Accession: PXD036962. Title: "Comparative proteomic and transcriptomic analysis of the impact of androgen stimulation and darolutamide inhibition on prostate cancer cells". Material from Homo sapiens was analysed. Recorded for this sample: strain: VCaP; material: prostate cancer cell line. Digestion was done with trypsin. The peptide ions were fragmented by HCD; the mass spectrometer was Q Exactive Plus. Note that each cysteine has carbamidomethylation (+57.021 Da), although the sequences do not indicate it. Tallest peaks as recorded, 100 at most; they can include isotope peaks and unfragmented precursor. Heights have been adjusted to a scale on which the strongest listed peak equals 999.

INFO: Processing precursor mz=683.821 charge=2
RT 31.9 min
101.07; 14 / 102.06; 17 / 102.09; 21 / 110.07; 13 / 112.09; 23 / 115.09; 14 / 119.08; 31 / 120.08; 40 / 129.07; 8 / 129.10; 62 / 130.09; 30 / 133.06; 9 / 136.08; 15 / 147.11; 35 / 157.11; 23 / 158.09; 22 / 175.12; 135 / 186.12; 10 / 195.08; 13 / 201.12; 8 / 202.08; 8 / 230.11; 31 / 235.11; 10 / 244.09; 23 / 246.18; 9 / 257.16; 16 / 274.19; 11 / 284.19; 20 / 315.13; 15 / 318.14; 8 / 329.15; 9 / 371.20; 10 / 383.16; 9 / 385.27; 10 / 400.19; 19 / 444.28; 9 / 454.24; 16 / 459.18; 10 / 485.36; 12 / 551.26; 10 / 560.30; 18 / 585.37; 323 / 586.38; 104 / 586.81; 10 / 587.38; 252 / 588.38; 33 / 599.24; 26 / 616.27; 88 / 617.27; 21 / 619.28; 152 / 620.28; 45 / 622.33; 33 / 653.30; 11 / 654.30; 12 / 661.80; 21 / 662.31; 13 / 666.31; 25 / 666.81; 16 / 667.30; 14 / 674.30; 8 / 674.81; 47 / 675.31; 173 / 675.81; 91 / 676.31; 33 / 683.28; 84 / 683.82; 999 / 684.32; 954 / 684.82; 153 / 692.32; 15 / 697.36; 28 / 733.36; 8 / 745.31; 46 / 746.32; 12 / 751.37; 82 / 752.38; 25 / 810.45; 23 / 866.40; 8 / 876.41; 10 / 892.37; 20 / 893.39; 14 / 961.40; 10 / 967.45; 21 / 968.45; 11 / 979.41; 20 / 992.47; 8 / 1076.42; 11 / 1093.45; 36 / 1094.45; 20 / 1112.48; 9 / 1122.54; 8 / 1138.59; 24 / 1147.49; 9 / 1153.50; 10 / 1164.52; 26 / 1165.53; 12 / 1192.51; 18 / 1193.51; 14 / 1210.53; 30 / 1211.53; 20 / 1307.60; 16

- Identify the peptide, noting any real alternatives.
  RGGETDEFSNVR [99%]

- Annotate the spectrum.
  102.06 -> imm. E; 112.09 -> imm. R-17; 120.08 -> imm. F; 157.11 -> y(1)-18; 158.09 -> y(1)-17; 175.12 -> y(1); 244.09 -> int GGE; 257.16 -> y(2)-17; 274.19 -> y(2); 371.20 -> y(3)-17; 383.16 -> b(4)-17; 400.19 -> b(4); 599.24 -> b(6)-17; 616.27 -> b(6); 617.27 -> b(6) M+1; 622.33 -> y(5); 674.81 -> parent-18^2; 675.31 -> parent-17^2; 675.81 -> parent-17^2 M+1; 676.31 -> parent-17^2 M+2; 683.82 -> parent^2; 684.32 -> parent^2 M+1; 684.82 -> parent^2 M+2; 733.36 -> y(6)-18; 745.31 -> b(7); 746.32 -> b(7) M+1; 751.37 -> y(6); 752.38 -> y(6) M+1; 866.40 -> y(7); 892.37 -> b(8); 961.40 -> b(9)-18; 967.45 -> y(8); 968.45 -> y(8) M+1; 979.41 -> b(9); 1076.42 -> b(10)-17; 1093.45 -> b(10); 1094.45 -> b(10) M+1; 1210.53 -> y(11); 1211.53 -> y(11) M+1
Looks chimeric with: TQNDVLHAENVK, charge 2, m/z 684.35; its peaks: 147.11 -> y(1); 230.11 -> b(2); 246.18 -> y(2); 459.18 -> b(4); 560.30 -> y(5); 697.36 -> y(6); 810.45 -> y(7); 1138.59 -> y(10)